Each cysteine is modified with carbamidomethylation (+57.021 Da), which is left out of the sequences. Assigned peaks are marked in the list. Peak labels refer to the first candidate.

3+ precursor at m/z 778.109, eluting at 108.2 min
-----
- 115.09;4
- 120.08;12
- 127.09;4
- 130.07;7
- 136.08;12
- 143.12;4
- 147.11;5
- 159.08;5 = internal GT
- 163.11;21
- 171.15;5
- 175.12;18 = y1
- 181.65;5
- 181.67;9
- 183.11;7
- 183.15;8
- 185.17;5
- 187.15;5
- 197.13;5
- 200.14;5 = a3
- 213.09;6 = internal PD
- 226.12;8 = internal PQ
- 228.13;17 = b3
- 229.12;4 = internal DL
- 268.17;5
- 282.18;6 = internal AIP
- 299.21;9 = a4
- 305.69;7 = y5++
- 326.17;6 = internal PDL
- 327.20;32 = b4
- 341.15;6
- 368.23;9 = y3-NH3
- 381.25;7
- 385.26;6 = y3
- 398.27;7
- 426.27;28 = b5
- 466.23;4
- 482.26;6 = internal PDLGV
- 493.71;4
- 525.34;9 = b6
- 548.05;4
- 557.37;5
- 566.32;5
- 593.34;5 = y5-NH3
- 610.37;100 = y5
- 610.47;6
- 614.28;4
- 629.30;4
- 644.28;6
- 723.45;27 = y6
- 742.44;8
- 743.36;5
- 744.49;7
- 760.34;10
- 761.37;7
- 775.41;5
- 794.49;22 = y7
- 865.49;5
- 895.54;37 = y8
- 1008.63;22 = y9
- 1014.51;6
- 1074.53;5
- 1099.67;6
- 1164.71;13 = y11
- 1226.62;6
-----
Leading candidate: GAVVVVGTCPDLGVITAIPQPLR, probability 99%
PTMs: only the fixed ones | Theoretical neutral mass: 2331.2984 Da | Share of listed intensity explained: 62% | Measured neutral mass: 2331.305 Da | Order not shown by the fragments: G1-V3, G7-L12, G13-V14, P19-Q20, P21-L22

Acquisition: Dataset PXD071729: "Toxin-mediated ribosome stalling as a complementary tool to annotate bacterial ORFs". The specimen is from Mycobacterium tuberculosis H37Rv. Proteins were cut into peptides with trypsin. Tandem mass spectra were obtained on Orbitrap Eclipse.